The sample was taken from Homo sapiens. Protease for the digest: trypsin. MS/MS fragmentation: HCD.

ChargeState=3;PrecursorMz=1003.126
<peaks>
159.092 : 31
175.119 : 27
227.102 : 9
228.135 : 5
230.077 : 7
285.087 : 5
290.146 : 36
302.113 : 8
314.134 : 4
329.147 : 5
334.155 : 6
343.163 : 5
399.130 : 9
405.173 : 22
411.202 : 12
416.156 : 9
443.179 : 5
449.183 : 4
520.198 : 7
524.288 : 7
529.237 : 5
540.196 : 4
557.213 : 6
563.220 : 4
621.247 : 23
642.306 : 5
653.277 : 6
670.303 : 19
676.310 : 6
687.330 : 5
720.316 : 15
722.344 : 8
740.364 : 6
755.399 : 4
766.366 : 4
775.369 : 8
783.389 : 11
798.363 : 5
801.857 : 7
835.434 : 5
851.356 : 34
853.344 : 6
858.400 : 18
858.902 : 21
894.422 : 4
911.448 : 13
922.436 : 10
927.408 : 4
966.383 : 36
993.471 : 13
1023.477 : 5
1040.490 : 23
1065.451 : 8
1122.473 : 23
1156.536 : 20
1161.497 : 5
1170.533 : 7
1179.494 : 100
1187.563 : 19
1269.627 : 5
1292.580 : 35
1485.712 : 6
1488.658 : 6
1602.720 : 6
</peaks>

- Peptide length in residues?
  Length: 26 residues.

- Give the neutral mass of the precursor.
  (m/z − 1.00728) × 3 = 3006.356 Da.

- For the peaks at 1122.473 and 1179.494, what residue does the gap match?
  Subtraction gives 57.021, which matches the residue mass of glycine (G) (57.021).

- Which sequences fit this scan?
  LPESENLQEFWDNLIGGVDMVTDDDR [99%]

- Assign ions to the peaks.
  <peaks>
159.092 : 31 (W immonium)
175.119 : 27 (y1)
227.102 : 9 (internal PE)
228.135 : 5 (internal NL)
230.077 : 7 (internal DN)
285.087 : 5 (n/a)
290.146 : 36 (y2)
302.113 : 8 (internal WD)
314.134 : 4 (internal PES)
329.147 : 5 (internal GGVD)
334.155 : 6 (internal FW)
343.163 : 5 (internal DNL)
399.130 : 9 (n/a)
405.173 : 22 (y3)
411.202 : 12 (n/a)
416.156 : 9 (internal WDN)
443.179 : 5 (internal PESE)
449.183 : 4 (internal FWD)
520.198 : 7 (y4)
524.288 : 7 (n/a)
529.237 : 5 (internal WDNL)
540.196 : 4 (n/a)
557.213 : 6 (n/a)
563.220 : 4 (n/a)
621.247 : 23 (y5)
642.306 : 5 (a6)
653.277 : 6 (b6-NH3)
670.303 : 19 (b6)
676.310 : 6 (n/a)
687.330 : 5 (n/a)
720.316 : 15 (y6)
722.344 : 8 (n/a)
740.364 : 6 (n/a)
755.399 : 4 (n/a)
766.366 : 4 (b7-NH3)
775.369 : 8 (n/a)
783.389 : 11 (b7)
798.363 : 5 (n/a)
801.857 : 7 (n/a)
835.434 : 5 (n/a)
851.356 : 34 (y7)
853.344 : 6 (n/a)
858.400 : 18 (n/a)
858.902 : 21 (n/a)
894.422 : 4 (b8-NH3)
911.448 : 13 (b8)
922.436 : 10 (n/a)
927.408 : 4 (n/a)
966.383 : 36 (y8)
993.471 : 13 (n/a)
1023.477 : 5 (n/a)
1040.490 : 23 (b9)
1065.451 : 8 (y9)
1122.473 : 23 (y10)
1156.536 : 20 (n/a)
1161.497 : 5 (n/a)
1170.533 : 7 (b10-NH3)
1179.494 : 100 (y11)
1187.563 : 19 (b10)
1269.627 : 5 (n/a)
1292.580 : 35 (y12)
1485.712 : 6 (n/a)
1488.658 : 6 (b12)
1602.720 : 6 (b13)
</peaks>

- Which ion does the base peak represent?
  Ion y11 is the peak at m/z 1179.494: the last 11 residues (GGVDMVTDDDR), charge 1+.

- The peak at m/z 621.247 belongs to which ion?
  mz=621.247; ion=y5; description=the last 5 residues (TDDDR), charge 1+